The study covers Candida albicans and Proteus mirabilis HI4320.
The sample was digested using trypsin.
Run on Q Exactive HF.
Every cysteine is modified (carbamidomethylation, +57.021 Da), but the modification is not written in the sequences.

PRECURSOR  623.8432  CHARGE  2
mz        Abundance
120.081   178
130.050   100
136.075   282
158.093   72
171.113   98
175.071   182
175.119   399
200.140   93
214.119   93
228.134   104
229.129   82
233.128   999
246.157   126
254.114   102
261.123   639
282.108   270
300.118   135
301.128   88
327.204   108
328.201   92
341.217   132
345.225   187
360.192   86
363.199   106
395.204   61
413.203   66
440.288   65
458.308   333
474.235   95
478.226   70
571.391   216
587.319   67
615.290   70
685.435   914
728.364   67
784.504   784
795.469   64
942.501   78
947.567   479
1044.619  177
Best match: DSPYVNIIVAR (confidence 0.70); or DSPYVNLIVAR (confidence 0.30)
I/L variants: identical fragment masses.
Neutral mass: 1245.672 Da
Marked peaks (best match):
233.128 int(PY-CO)
685.435 y(6)
784.504 y(7)
261.123 int(PY)
947.567 y(8)
175.119 y(1)
458.308 y(4)
136.075 immonium Y
282.108 b(3)-H2O
571.391 y(5)
345.225 y(3)
175.071 a(2)
1044.619 y(9)
300.118 b(3)
341.217 int(NII)
246.157 y(2)
327.204 int(VNI)
228.134 int(NI)
171.113 int(VA)
474.235 int(PYVN)
200.140 int(NI-CO)
214.119 int(VN)
328.201 y(3)-NH3
360.192 int(PYV)
229.129 y(2)-NH3
158.093 y(1)-NH3
587.319 int(PYVNI)
440.288 int(VNII)
Likely interfering peptide: TPSDLIYHTLLHDTSR, charge 3, m/z 623.65; its peaks: y(3) 363.199, y(4) 478.226, y(6) 728.364, y(8) 942.501